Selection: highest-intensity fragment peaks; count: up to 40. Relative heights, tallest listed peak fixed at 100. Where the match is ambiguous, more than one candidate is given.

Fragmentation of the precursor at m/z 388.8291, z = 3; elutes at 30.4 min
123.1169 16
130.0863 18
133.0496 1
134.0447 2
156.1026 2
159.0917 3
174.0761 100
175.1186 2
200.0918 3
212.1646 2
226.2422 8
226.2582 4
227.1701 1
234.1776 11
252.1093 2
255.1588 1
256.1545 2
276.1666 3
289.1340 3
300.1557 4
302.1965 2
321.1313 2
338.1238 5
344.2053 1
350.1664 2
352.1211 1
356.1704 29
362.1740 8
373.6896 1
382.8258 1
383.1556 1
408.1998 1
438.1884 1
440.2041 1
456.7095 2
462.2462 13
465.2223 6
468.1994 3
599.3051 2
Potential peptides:
* HNS(+79.97)FHWTR - firm, 99%
Calculated monoisotopic mass: 1163.4662 Da
Mass error: -0.6 ppm
Observed mass: 1163.465 Da
Assigned peaks:
123.1169 16 unassigned
130.0863 18 unassigned
133.0496 1 unassigned
134.0447 2 unassigned
156.1026 2 unassigned
159.0917 3 imm W
174.0761 100 unassigned
175.1186 2 y1
200.0918 3 unassigned
212.1646 2 unassigned
226.2422 8 unassigned
226.2582 4 unassigned
227.1701 1 unassigned
234.1776 11 unassigned
252.1093 2 b2
255.1588 1 unassigned
256.1545 2 unassigned
276.1666 3 y2
289.1340 3 unassigned
300.1557 4 y4++
302.1965 2 unassigned
321.1313 2 b3-H3PO4
338.1238 5 unassigned
344.2053 1 unassigned
350.1664 2 unassigned
352.1211 1 b5++
356.1704 29 p-H3PO4+++
362.1740 8 unassigned
373.6896 1 y5++
382.8258 1 p-H2O+++
383.1556 1 p-NH3+++
408.1998 1 y6-H3PO4++
438.1884 1 unassigned
440.2041 1 unassigned
456.7095 2 unassigned
462.2462 13 y3
465.2223 6 y7-H3PO4++
468.1994 3 b4-H3PO4
599.3051 2 y4

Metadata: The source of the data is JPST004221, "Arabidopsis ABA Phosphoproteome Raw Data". Sample organism: Arabidopsis thaliana. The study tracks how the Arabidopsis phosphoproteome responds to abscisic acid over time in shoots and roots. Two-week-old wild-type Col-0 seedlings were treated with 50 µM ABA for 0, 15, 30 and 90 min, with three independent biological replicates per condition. Recorded for this sample: strain: Col-0; genotype: wild type; material: root; treatment: abscisic acid (ABA); dose: 50 µM; time: 0 min; extract: phosphopeptide enrichment (HAMMOC). Cleavage enzyme: trypsin. MS/MS on Q Exactive, fragmentation by HCD.